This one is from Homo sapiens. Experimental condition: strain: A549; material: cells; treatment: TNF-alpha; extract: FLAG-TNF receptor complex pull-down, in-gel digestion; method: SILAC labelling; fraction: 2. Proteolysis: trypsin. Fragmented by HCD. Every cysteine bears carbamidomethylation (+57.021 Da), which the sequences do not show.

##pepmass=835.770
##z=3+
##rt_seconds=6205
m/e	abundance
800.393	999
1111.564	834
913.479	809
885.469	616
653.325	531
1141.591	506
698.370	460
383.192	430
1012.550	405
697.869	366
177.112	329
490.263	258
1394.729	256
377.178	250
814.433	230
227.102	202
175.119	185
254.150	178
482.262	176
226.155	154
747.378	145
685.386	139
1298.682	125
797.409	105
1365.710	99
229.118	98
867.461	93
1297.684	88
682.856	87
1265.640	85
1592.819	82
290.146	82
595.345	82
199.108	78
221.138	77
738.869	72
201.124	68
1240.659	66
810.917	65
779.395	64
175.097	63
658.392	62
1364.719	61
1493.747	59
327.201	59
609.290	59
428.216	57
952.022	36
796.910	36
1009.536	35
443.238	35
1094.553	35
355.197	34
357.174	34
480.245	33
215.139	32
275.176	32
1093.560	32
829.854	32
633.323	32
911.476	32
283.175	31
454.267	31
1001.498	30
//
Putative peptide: KTEVNLEAPEPGVEVIFYLSDR
Conf.: high
Modifications: none
Formula: C113H177N27O37
Calculated monoisotopic mass: 2504.2799 Da
Backbone bonds with an ion: 15 of 21
Protein: Tyrosine-protein kinase JAK1 (JAK1, P23458)
Species: Homo sapiens
Observed mass: 2504.288 Da
Order not fixed by the main ion series: K1-L6, P9-E10
Peak labels: 175.119 [y1] | 199.108 [PE-28 internal] | 201.124 [LS internal] | 227.102 [PE internal] | 229.118 [EV internal] | 254.150 [PGV internal] | 290.146 [y2] | 327.201 [VNL internal] | 357.174 [NLE internal] | 377.178 [y3] | 383.192 [EPGV internal] | 428.216 [NLEA internal] | 443.238 [b8^2] | 480.245 [PEPGV internal] | 482.262 [PGVEV internal] | 490.263 [y4] | 595.345 [PGVEVI internal] | 609.290 [PEPGVE internal] | 633.323 [b12^2] | 653.325 [y5] | 682.856 [b13^2] | 685.386 [b6] | 697.869 [y12^2] | 698.370 [y12^2 iso1] | 738.869 [b14-17^2] | 747.378 [b14^2] | 796.910 [b15^2] | 797.409 [b7-17] | 800.393 [y6] | 810.917 [y14^2] | 814.433 [b7] | 867.461 [b8-18] | 885.469 [b8] | 913.479 [y7] | 1012.550 [y8] | 1093.560 [b10-18] | 1111.564 [b10] | 1141.591 [y9] | 1240.659 [y10] | 1265.640 [b12] | 1297.684 [y11] | 1298.682 [y11 iso1] | 1394.729 [y12] | 1493.747 [b14] | 1592.819 [b15]